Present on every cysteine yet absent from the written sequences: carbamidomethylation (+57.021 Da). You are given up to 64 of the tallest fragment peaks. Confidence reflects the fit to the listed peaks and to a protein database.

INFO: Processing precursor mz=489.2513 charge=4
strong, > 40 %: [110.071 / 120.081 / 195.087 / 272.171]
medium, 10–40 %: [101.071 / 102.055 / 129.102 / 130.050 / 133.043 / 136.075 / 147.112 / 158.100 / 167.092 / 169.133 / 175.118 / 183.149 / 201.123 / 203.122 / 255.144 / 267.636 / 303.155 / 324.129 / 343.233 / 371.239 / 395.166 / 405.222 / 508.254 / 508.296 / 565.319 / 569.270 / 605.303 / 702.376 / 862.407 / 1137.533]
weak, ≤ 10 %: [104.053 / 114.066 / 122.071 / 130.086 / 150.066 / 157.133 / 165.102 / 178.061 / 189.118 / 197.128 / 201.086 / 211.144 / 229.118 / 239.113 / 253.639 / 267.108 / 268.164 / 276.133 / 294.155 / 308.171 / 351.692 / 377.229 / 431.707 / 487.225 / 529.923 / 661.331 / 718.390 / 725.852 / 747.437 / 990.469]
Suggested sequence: VPLGHEAIFQCHGHVPR
Chance of being right: 0.99
Chemical formula: C87H132N28O22S; Theoretical neutral mass: 1952.9792 Da; Error: -1.6 ppm; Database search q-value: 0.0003; Protein match: Alpha-1B-glycoprotein (A1bg, Q9EPH1); Organism: Rattus norvegicus; Order not fixed by the main ion series: V1-P2, L3-G4, A7-I8
Matched peaks:
* 101.071 = immonium Q
* 102.055 = immonium E
* 110.071 = immonium H
* 120.081 = immonium F
* 133.043 = immonium C(cam)
* 167.092 = int. GH-CO
* 169.133 = a2
* 175.118 = y1
* 183.149 = int. PL-CO
* 195.087 = int. GH
* 197.128 = b2
* 201.086 = int. EA
* 211.144 = int. PL
* 239.113 = int. HE-CO
* 255.144 = y2-NH3
* 267.108 = int. HE
* 268.164 = int. PLG
* 272.171 = y2
* 276.133 = int. FQ
* 294.155 = int. GHV
* 308.171 = int. LGH
* 324.129 = int. GHE
* 351.692 = y6^2
* 371.239 = y3
* 395.166 = int. GHEA
* 405.222 = int. PLGH
* 431.707 = y7^2
* 487.225 = y8-NH3^2
* 508.296 = y4
* 529.923 = y13^3
* 565.319 = y5
* 569.270 = y9^2
* 605.303 = int. PLGHEA
* 661.331 = y11^2
* 702.376 = y6
* 725.852 = y12^2
* 862.407 = y7
* 990.469 = y8
* 1137.533 = y9

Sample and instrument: The analysed material came from Rattus norvegicus. The study defines the protein composition of scent marks deposited by female rats and compares it with voided urine and clitoral gland extracts to identify the tissue origin of scent proteins. Samples come from Brown Norway and Wistar Han laboratory females and from wild-caught females, and were analysed by label-free quantitative proteomics. Conditions of this sample: method: nanoLC-MS/MS, data-dependent acquisition, label-free. Digestion of the proteins employed trypsin.